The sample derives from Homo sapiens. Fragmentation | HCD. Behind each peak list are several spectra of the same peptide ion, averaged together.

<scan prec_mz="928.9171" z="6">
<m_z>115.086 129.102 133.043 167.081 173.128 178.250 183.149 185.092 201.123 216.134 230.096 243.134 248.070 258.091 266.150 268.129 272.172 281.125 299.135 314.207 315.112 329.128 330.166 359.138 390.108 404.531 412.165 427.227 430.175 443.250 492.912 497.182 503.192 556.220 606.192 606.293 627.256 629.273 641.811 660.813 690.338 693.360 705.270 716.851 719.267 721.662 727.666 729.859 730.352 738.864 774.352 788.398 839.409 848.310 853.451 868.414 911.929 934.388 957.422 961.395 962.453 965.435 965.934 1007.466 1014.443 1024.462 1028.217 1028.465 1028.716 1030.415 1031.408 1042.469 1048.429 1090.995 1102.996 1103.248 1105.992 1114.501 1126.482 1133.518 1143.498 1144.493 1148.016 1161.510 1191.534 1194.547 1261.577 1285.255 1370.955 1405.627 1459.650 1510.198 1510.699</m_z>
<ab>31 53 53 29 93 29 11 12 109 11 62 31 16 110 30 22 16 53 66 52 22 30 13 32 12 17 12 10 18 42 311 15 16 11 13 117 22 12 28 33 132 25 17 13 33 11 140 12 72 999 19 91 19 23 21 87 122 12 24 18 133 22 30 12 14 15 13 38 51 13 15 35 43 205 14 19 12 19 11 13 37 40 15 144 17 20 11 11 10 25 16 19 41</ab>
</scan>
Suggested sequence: SLLESEDC[Carbamidomethyl]NLPSNPC[Carbamidomethyl]ATTNAC[Carbamidomethyl]SKPIGPC[Carbamidomethyl]LSNPC[Carbamidomethyl]TSC[Carbamidomethyl]VPPAPC[Carbamidomethyl]TPC[Carbamidomethyl]APRPR
P(correct): 90%
Modified residues: carbamidomethylation on C8, carbamidomethylation on C15, carbamidomethylation on C21, carbamidomethylation on C28, carbamidomethylation on C33, carbamidomethylation on C36, carbamidomethylation on C42 and carbamidomethylation on C45
Elemental formula: C226H367N69O79S8
Monoisotopic mass: 5567.4587 Da
Explained intensity: 85%
Species: Homo sapiens
Residues the ladder does not order: S1-L2, S5-D7, P11-N13, P14-K23, P24-L29, P41-T43, P44-R48, P49-R50
Peaks accounted for: 133.043 is immonium C(cam), 167.081 is int PS-H2O, 173.128 is a(2), 185.092 is int PS, 201.123 is b(2), 216.134 is int SK, 230.096 is int PC[Carbamidomethyl]-CO, 243.134 is int LE, 248.070 is int C[Carbamidomethyl]S, 258.091 is int PC[Carbamidomethyl], 266.150 is int PPA, 272.172 is y(2), 281.125 is int PSN-H2O, 299.135 is int PSN, 314.207 is b(3), 315.112 is int GPC[Carbamidomethyl], 329.128 is int PC[Carbamidomethyl]A, 330.166 is int LES, 359.138 is int PC[Carbamidomethyl]T, 390.108 is int DC[Carbamidomethyl]N, 404.531 is y(10)+++, 427.227 is y(7)++, 430.175 is int PC[Carbamidomethyl]AT, 443.250 is b(4), 492.912 is y(13)+++, 503.192 is int DC[Carbamidomethyl]NL, 556.220 is int PSNPC[Carbamidomethyl], 606.293 is y(10)++, 627.256 is int PSNPC[Carbamidomethyl]A, 641.811 is y(11)++, 690.338 is y(12)++, 705.270 is int PC[Carbamidomethyl]TSC[Carbamidomethyl]V, 727.666 is y(19)+++, 729.859 is y(13)-H2O++, 730.352 is y(13)-NH3++, 738.864 is y(13)++, 774.352 is b(7), 788.398 is y(14)++, 853.451 is y(7), 868.414 is y(15)++, 911.929 is y(16)++, 934.388 is b(8), 962.453 is y(17)++, 1030.415 is b(9)-H2O, 1031.408 is b(9)-NH3, 1042.469 is y(18)++, 1048.429 is b(9), 1090.995 is y(19)++, 1114.501 is parent^5, 1133.518 is a(10), 1143.498 is b(10)-H2O, 1144.493 is b(10)-NH3, 1148.016 is y(20)++, 1161.510 is b(10), 1191.534 is y(21)++, 1194.547 is y(10)-NH3, 1459.650 is b(13), 1510.198 is y(27)++, 1510.699 is y(27)++ iso1